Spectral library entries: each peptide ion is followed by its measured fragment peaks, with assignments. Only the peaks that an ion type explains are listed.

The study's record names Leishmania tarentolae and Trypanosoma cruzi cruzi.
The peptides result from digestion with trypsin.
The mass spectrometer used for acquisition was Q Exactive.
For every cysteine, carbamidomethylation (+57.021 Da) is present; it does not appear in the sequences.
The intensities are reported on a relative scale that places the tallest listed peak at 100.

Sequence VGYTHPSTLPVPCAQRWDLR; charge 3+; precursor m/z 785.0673
175.119 8 y1
211.119 3 internal TH-CO
235.120 5 internal HP
239.113 6 internal TH
268.129 2 internal PST-H2O
286.140 2 internal PST
288.202 84 y2
403.195 3 b4-H2O
413.194 2 b8-H2O(2+)
459.199 3 internal GYTH
530.270 22 a5
540.255 10 b5-H2O
558.266 23 b5
592.783 2 y9-NH3(2+)
601.296 3 y9(2+)
699.357 9 y11(2+)
752.042 2 y19(3+)
755.901 3 y12(2+)
779.398 3 precursor-NH3(3+)
806.426 2 y13(2+)
806.929 3 y13(2+) isotope
841.436 2 y14-NH3(2+)
849.943 6 y14(2+)
889.464 3 y15-H2O(2+)
898.466 100 y15(2+)
956.483 5 b9
958.482 2 y16-NH3(2+)
966.992 8 y16(2+)
1017.522 4 y17(2+)
1033.492 10 b18(2+)
1034.000 18 b18(2+) isotope
1152.608 2 b11
1184.565 7 y9-NH3
1201.588 3 y9
Chance of being right: 0.99

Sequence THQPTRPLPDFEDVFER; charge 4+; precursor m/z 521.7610
175.119 28 y1
239.113 88 b2
277.116 12 internal FE
304.160 16 y2
367.171 36 b3
451.228 100 y3
466.258 42 b8(2+)
550.300 34 y4
572.299 66 b10(2+)
665.324 80 y5
Chance of being right: 0.99